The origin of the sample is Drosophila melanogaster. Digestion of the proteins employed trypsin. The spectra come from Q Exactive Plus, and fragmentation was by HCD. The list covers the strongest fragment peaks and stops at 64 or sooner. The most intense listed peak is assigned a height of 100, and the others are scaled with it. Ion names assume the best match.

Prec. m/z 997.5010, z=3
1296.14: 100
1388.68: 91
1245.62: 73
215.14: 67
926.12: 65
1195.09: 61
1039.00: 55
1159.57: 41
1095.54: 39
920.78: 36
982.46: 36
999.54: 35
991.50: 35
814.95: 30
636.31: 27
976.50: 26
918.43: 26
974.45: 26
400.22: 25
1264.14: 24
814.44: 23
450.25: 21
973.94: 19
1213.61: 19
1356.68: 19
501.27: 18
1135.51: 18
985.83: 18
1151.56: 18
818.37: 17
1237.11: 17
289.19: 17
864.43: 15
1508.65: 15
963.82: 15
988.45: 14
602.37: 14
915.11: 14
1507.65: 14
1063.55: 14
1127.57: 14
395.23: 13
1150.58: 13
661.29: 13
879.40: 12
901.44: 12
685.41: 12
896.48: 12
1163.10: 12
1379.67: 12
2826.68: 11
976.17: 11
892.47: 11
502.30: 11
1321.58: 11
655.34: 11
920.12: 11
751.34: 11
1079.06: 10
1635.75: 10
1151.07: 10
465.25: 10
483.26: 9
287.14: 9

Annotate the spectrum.
b2	215.14
internal GQT	287.14
b4	400.22
y3	450.25
b5-H2O	483.26
b5	501.27
y5	636.31
b7-H2O	655.34
y11++	661.29
y6	751.34
y14++	818.37
y7	879.40
b9-H2O	896.48
y16++	918.43
y25+++	926.12
y26+++	963.82
y17-NH3++	973.94
y17-NH3++ isotope	974.45
parent-CH4SO+++	976.17
parent-CH4SO+++ isotope	976.50
y17++	982.46
parent-H2O+++	991.50
y18++	1039.00
y19-CH4SO++	1063.55
y19++	1095.54
y20-CH4SO++	1127.57
y9	1135.51
y20-NH3++	1151.07
y20-NH3++ isotope	1151.56
y20++	1159.57
y21-CH4SO++	1163.10
y21++	1195.09
b23++	1213.61
y22-NH3++	1237.11
y22++	1245.62
y23-CH4SO++	1264.14
y23++	1296.14
y11	1321.58
y25-CH4SO++	1356.68
y25-H2O++	1379.67
y25++	1388.68
y13	1507.65
y13 isotope	1508.65
y14	1635.75

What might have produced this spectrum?
* TLGQTTAQLIQSIKGEADQQQDADM[+15.9949]KR - 0.99